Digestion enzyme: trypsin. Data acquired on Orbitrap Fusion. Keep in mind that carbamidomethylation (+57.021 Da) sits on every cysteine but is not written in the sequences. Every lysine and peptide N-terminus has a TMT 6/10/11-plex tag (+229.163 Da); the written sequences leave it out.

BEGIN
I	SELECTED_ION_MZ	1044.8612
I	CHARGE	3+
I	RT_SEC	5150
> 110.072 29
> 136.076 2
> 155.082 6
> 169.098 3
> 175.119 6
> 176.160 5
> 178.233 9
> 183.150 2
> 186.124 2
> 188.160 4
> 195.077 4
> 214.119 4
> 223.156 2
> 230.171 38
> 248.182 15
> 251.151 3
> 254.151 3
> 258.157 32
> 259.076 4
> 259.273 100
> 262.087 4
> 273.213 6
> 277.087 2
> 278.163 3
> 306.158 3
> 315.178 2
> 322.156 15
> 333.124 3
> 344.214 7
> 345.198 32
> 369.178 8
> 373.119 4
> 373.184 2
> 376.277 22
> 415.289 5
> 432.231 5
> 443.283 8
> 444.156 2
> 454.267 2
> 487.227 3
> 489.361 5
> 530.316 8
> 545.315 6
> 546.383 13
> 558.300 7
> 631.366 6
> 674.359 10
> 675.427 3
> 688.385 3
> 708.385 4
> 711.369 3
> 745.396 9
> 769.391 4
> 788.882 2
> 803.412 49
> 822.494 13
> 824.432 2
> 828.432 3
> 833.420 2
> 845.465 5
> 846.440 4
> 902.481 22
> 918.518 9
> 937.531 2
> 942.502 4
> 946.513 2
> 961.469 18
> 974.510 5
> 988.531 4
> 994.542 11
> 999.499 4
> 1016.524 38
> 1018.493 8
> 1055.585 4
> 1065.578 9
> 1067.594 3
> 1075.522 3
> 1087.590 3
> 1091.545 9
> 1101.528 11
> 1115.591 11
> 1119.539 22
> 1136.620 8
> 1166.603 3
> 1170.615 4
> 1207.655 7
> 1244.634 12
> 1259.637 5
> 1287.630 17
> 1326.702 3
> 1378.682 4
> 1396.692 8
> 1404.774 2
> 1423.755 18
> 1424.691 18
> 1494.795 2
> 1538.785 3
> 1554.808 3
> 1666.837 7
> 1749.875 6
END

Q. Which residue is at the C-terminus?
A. K, that is, lysine.

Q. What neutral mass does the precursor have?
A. M = (m/z − 1.00728) × 3 = 3131.562 Da.

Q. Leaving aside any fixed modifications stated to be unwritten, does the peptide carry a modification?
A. Yes, deamidation on N1 and oxidation on M15.

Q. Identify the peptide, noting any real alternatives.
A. N[Deamidated]SIEATDGTPAHLQM[Oxidation]LAAAGDFEGLK
How sure: good, 90%

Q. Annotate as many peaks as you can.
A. 230.171 cleaved tag; 345.198 b1; 110.072 H immonium; 376.277 y1; 1119.539 b9; 1424.691 b12; 961.469 b7; 1287.630 b11; 546.383 y3; 822.494 y5; 994.542 y7; 1101.528 b9-H2O; 674.359 b4; 1091.545 a9; 745.396 b5; 1065.578 y8; 1136.620 y9; 1018.493 b8; 1396.692 a12; 1207.655 y10; 545.315 b3; 489.361 y2; 432.231 b2; 1259.637 a11; 846.440 b6; 769.391 b13++; 214.119 int AAA; 675.427 y4; 828.432 b6-H2O; 306.158 int PAH; 833.420 b14++; 937.531 y6